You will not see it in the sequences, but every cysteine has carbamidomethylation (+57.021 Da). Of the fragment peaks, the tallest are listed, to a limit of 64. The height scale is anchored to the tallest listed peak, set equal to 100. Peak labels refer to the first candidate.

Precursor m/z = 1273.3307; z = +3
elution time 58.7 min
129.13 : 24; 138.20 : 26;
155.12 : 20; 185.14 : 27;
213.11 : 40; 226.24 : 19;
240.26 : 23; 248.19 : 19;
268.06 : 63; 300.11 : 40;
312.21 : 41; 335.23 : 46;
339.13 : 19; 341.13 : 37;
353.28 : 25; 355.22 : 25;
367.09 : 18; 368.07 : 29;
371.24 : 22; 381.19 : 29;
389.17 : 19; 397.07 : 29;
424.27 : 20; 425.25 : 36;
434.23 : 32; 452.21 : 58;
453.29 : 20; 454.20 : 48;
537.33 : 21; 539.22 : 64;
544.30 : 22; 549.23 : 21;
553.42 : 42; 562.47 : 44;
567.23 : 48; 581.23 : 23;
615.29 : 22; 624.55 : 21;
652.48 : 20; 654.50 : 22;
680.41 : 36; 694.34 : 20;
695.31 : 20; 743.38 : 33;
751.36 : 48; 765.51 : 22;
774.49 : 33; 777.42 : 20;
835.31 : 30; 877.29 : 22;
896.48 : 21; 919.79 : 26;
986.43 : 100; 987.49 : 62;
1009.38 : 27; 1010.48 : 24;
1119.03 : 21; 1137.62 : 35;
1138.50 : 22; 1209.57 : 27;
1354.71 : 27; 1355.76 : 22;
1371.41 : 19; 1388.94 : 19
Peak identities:
mz,ion
129.13,y1-18
185.14,b2
248.19,y2
300.11,b3
335.23,y3
397.07,b4
434.23,y4
454.20,b5
544.30,y5-18
549.23,b6-18
562.47,y5
567.23,b6
680.41,b7
695.31,y20^3
751.36,b8
774.49,y7
896.48,b9-18
986.43,y9
987.49,y9 13C
1354.71,y13
1355.76,y13 13C
1388.94,y27^2
Possible peptides:
1. SPDPGILAYKPGSESVHTVDKPTSPSAIPDVLQVSTK (confidence 0.90)
Modified residues: none
Calculated mass: 3816.9785 Da
Error: -2.2 ppm
Source protein: Calcium-independent phospholipase A2-gamma (PNPLA8, Q9NP80)
Organism: Homo sapiens
Measured neutral mass: 3816.970 Da
Stretches of unproven order: S1-P2, Y9-K10, P11-H17, T18-S24, P25-I28, P29-D30, V31-L32, T36-K37

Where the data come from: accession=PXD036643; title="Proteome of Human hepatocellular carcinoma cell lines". The sample was taken from Homo sapiens. Proteomic profiling of nine commonly used hepatocellular carcinoma cell lines, with each cell line's digest fractionated by high-pH reversed-phase chromatography into six fractions and analysed by data-dependent LC-MS/MS. The aim is a proteome overview of the cell lines and a spectral library for DIA quantification. The runs here are the six fractions of one replicate of the HCCLM3 cell line. Sample details: run type: fraction series; strain: HCCLM3; material: cultured cells; health: hepatocellular carcinoma; medium: DMEM with 10% fetal bovine serum; extract: whole-cell lysate tryptic peptides, high-pH reversed-phase fractionated; fraction: 6. The proteins had been digested by trypsin. Instrument and fragmentation method: Q Exactive HF, HCD. MS2 resolution: low (0.5 m/z tolerance).